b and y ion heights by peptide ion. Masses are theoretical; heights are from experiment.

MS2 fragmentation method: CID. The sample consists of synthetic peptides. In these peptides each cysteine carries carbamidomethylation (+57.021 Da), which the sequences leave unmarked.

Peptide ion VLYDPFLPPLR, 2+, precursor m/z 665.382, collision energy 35
213.160 5 b(2)+
288.203 1 y(2)+
298.200 1 y(5)++
371.734 1 y(6)++
376.223 3 b(3)+
385.256 1 y(3)+
482.309 100 y(4)+
491.250 17 b(4)+
559.306 7 y(9)++
588.303 1 b(5)+
595.393 4 y(5)+
615.848 1 y(10)++
735.371 3 b(6)+
742.461 2 y(6)+
839.514 41 y(7)+
848.455 77 b(7)+
945.508 1 b(8)+
954.541 14 y(8)+
1042.561 1 b(9)+
1117.604 22 y(9)+
1155.645 4 b(10)+
1230.688 1 y(10)+

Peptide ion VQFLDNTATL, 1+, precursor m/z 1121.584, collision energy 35
375.203 6 b(3)+
405.234 1 y(4)+
488.287 6 b(4)+
519.277 4 y(5)+
603.314 22 b(5)+
634.304 8 y(6)+
717.357 23 b(6)+
747.388 12 y(7)+
818.404 54 b(7)+
889.441 100 b(8)+
894.457 45 y(8)+
990.489 97 b(9)+
1022.515 2 y(9)+

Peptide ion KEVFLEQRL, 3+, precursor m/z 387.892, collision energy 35
132.102 5 y(1)+
144.605 1 y(2)++
179.110 1 b(3)++
208.634 6 y(3)++
252.644 3 b(4)++
258.145 5 b(2)+
273.156 24 y(4)++
288.203 12 y(2)+
309.186 32 b(5)++
329.698 26 y(5)++
357.213 19 b(3)+
373.708 47 b(6)++
403.232 6 y(6)++
416.262 87 y(3)+
437.737 7 b(7)++
452.766 1 y(7)++
504.282 100 b(4)+
515.788 25 b(8)++
517.287 7 y(8)++
545.304 71 y(4)+
617.366 35 b(5)+
658.388 3 y(5)+
746.408 3 b(6)+
805.457 1 y(6)+
904.525 1 y(7)+

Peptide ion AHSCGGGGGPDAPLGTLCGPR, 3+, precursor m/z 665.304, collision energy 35
209.103 2 b(2)+
228.587 1 b(4)++
257.097 1 b(5)++
272.172 7 y(2)+
296.135 3 b(3)+
301.658 2 y(5)++
314.119 2 b(7)++
329.193 13 y(3)+
352.181 4 y(6)++
371.140 7 b(9)++
437.234 2 y(8)++
456.166 6 b(4)+
477.180 33 b(11)++
485.761 93 y(9)++
489.224 30 y(4)+
512.699 100 b(12)++
513.187 24 b(5)+
521.279 18 y(10)++
561.225 21 b(13)++
602.308 21 y(5)+
617.767 50 b(14)++
627.230 28 b(7)+
627.319 28 y(12)++
646.278 41 b(15)++
655.830 45 y(13)++
684.252 2 b(8)+
684.340 2 y(14)++
696.802 11 b(16)++
703.356 22 y(6)+
712.851 5 y(15)++
741.273 9 b(9)+
741.362 9 y(16)++
753.344 18 b(17)++
760.377 47 y(7)+
769.873 5 y(17)++
833.359 32 b(18)++
838.326 3 b(10)+
861.870 12 b(19)++
873.461 12 y(8)+
893.404 3 y(19)++
953.353 19 b(11)+
970.514 70 y(9)+
1024.390 62 b(12)+
1041.551 3 y(10)+
1121.443 1 b(13)+
1156.578 1 y(11)+
1234.527 2 b(14)+

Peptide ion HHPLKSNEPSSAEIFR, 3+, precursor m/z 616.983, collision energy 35
175.119 1 y(1)+
218.139 1 y(3)++
243.135 1 b(4)++
275.125 14 b(2)+
307.182 1 b(5)++
318.179 1 y(5)++
322.187 1 y(2)+
350.698 1 b(6)++
372.178 1 b(3)+
405.211 1 y(7)++
407.720 1 b(7)++
435.271 2 y(3)+
453.738 7 y(8)++
472.241 5 b(8)++
485.262 2 b(4)+
518.259 1 y(9)++
520.767 1 b(9)++
564.283 3 b(10)++
564.314 3 y(4)+
575.280 1 y(10)++
607.799 6 b(11)++
613.357 1 b(5)+
635.351 1 y(5)+
643.318 1 b(12)++
682.844 4 y(12)++
700.389 1 b(6)+
707.839 1 b(13)++
722.383 2 y(6)+
739.386 1 y(13)++
764.381 1 b(14)++
787.912 100 y(14)++
809.415 2 y(7)+
814.432 1 b(7)+
837.915 1 b(15)++
856.442 5 y(15)++
906.468 12 y(8)+
943.474 2 b(8)+
1035.510 1 y(9)+
1040.527 1 b(9)+
1149.553 1 y(10)+
1236.585 1 y(11)+
1364.680 1 y(12)+
1477.765 1 y(13)+
1527.755 1 b(14)+
1574.817 1 y(14)+

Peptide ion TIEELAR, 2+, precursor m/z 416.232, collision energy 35
175.119 2 y(1)+
215.139 42 b(2)+
246.156 5 y(2)+
309.166 1 y(5)++
344.182 8 b(3)+
359.240 2 y(3)+
365.708 2 y(6)++
473.224 1 b(4)+
488.283 9 y(4)+
586.308 1 b(5)+
617.325 100 y(5)+
657.345 1 b(6)+
730.409 1 y(6)+

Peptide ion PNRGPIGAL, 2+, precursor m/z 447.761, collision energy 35
132.102 7 y(1)+
203.139 5 y(2)+
212.103 3 b(2)+
213.116 2 b(4)++
260.160 7 y(3)+
318.185 31 b(6)++
342.214 3 y(7)++
346.696 7 b(7)++
368.204 100 b(3)+
373.245 15 y(4)+
382.214 76 b(8)++
425.226 33 b(4)+
470.297 3 y(5)+
522.278 2 b(5)+
527.319 6 y(6)+
635.362 44 b(6)+
683.420 7 y(7)+
692.384 12 b(7)+
763.421 25 b(8)+
797.463 7 y(8)+

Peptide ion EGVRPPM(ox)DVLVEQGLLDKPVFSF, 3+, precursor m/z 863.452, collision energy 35
253.118 4 y(2)+
286.140 1 b(3)+
392.195 3 b(7)++
400.187 6 y(3)+
420.219 2 y(7)++
442.241 1 b(4)+
499.242 4 b(9)++
499.255 4 y(4)+
533.303 1 y(9)++
539.294 3 b(5)+
555.784 7 b(10)++
596.308 20 y(5)+
605.318 7 b(11)++
636.346 1 b(6)+
669.840 5 b(12)++
690.364 3 y(12)++
724.403 17 y(6)+
733.869 14 b(13)++
739.898 6 y(13)++
762.380 14 b(14)++
783.382 10 b(7)+
818.922 71 b(15)++
839.430 24 y(7)+
845.974 18 y(15)++
875.464 25 b(16)++
898.409 2 b(8)+
903.488 2 y(16)++
932.977 33 b(17)++
952.514 16 y(8)+
997.025 67 b(18)++
997.477 67 b(9)+
1025.532 2 y(18)++
1045.551 2 b(19)++
1065.598 5 y(9)+
1074.058 1 y(19)++
1095.085 97 b(20)++
1110.561 3 b(10)+
1122.619 6 y(10)+
1152.109 1 y(20)++
1168.620 100 b(21)++
1201.643 1 y(21)++
1209.630 4 b(11)+
1212.136 16 b(22)++
1250.678 2 y(11)+
1338.672 3 b(12)+
1379.721 1 y(12)+
1466.731 1 b(13)+
1591.873 1 y(14)+
1636.836 1 b(15)+
1749.920 1 b(16)+
1864.947 1 b(17)+

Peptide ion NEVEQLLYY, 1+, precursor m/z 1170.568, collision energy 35
343.161 1 b(3)+
345.145 1 y(2)+
458.229 1 y(3)+
472.204 2 b(4)+
571.313 1 y(4)+
600.262 4 b(5)+
699.371 2 y(5)+
713.346 23 b(6)+
826.430 55 b(7)+
828.414 2 y(6)+
927.482 3 y(7)+
989.494 100 b(8)+
1056.525 1 y(8)+

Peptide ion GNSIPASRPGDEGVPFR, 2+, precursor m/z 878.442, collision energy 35
259.104 1 b(3)+
322.187 1 y(2)+
372.188 1 b(4)+
392.209 1 b(8)++
419.240 6 y(3)+
469.241 1 b(5)+
469.246 1 b(10)++
518.309 1 y(4)+
540.278 1 b(6)+
565.291 1 y(10)++
575.330 26 y(5)+
591.281 1 b(12)++
608.807 1 y(11)++
619.792 1 b(13)++
627.310 1 b(7)+
644.326 1 y(12)++
692.852 6 y(13)++
704.373 91 y(6)+
717.852 1 b(15)++
749.394 3 y(14)++
783.411 12 b(8)+
791.386 1 b(16)++
819.400 1 y(7)+
849.932 1 y(16)++
937.485 1 b(10)+
973.474 21 y(9)+
1052.512 100 b(11)+
1129.575 1 y(10)+
1181.555 21 b(12)+
1238.576 1 b(13)+
1287.644 1 y(12)+
1337.644 12 b(14)+
1384.697 2 y(13)+
1497.781 1 y(14)+
1581.766 5 b(16)+

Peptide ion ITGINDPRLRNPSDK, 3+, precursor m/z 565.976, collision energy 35
175.090 1 y(3)++
215.139 5 b(2)+
262.140 1 y(2)+
272.160 1 b(3)+
280.637 1 y(5)++
349.172 1 y(3)+
358.688 1 y(6)++
385.245 2 b(4)+
415.230 1 y(7)++
434.238 1 b(8)++
446.225 1 y(4)+
499.287 2 b(5)+
541.807 100 y(9)++
599.320 1 y(10)++
614.314 20 b(6)+
625.852 1 b(11)++
656.342 9 y(11)++
674.378 1 b(12)++
711.367 1 b(7)+
716.369 1 y(6)+
717.894 2 b(13)++
741.395 98 y(13)++
775.408 9 b(14)++
791.918 45 y(14)++
829.453 1 y(7)+
867.468 1 b(8)+
980.552 1 b(9)+
985.554 1 y(8)+
1082.607 1 y(9)+

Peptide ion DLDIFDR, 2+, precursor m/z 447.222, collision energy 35
175.119 2 y(1)+
229.118 37 b(2)+
275.653 2 y(4)++
290.146 5 y(2)+
333.166 1 y(5)++
344.145 42 b(3)+
389.708 1 y(6)++
437.214 66 y(3)+
457.229 13 b(4)+
550.298 25 y(4)+
604.298 3 b(5)+
665.325 100 y(5)+
719.325 2 b(6)+
778.409 1 y(6)+

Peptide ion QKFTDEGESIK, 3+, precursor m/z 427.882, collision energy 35
129.084 6 b(2)++
147.113 13 y(1)+
174.118 1 y(3)++
238.639 1 y(4)++
253.142 2 b(4)++
257.161 2 b(2)+
260.197 5 y(2)+
267.150 7 y(5)++
310.656 20 b(5)++
331.671 5 y(6)++
347.229 32 y(3)+
375.177 19 b(6)++
389.185 10 y(7)++
403.688 7 b(7)++
404.229 17 b(3)+
439.709 2 y(8)++
468.209 3 b(8)++
476.271 14 y(4)+
505.277 4 b(4)+
511.725 4 b(9)++
513.243 12 y(9)++
533.293 100 y(5)+
568.267 7 b(10)++
577.290 18 y(10)++
620.304 6 b(5)+
662.336 36 y(6)+
749.346 1 b(6)+
777.362 5 y(7)+
806.368 1 b(7)+
878.410 1 y(8)+
935.411 1 b(8)+
1022.443 1 b(9)+
1025.479 2 y(9)+

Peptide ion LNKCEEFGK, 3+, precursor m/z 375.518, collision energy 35
147.113 1 y(1)+
176.105 1 y(3)++
204.134 4 y(2)+
228.134 6 b(2)+
258.634 1 b(4)++
305.148 1 y(5)++
323.155 3 b(5)++
351.203 19 y(3)+
356.229 4 b(3)+
385.163 2 y(6)++
387.676 3 b(6)++
449.210 57 y(7)++
461.210 2 b(7)++
480.245 14 y(4)+
506.232 100 y(8)++
516.260 1 b(4)+
609.288 2 y(5)+
645.302 1 b(5)+
769.319 3 y(6)+
774.345 1 b(6)+